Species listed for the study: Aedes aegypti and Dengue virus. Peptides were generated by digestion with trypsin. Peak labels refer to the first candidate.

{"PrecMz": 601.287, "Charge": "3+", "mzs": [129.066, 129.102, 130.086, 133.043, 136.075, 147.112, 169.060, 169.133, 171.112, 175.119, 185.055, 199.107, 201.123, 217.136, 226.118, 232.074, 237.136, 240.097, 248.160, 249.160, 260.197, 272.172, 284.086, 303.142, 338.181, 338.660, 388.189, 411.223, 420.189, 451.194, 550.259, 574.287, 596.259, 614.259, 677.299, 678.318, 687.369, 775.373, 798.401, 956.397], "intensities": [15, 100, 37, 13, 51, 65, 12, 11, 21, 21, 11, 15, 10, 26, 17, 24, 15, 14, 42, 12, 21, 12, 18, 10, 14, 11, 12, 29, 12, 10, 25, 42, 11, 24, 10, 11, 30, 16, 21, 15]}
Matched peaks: y1 (147.11), y2 (248.16), y3 (411.22), y4 (574.29), y5 (687.37), b2 (199.11), y1-H2O (129.10), y1-NH3 (130.09), y6-NH3 (798.40), a2 (171.11), imm. Y (136.08)
Call: TPVKDTDDDQLYYTK
Probability correct: 0.90
Modified residues: none; Calculated monoisotopic mass: 1800.8418 Da; Matched intensity: 51%; Bond coverage: 6 of 14; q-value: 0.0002; Neutral mass: 1800.839 Da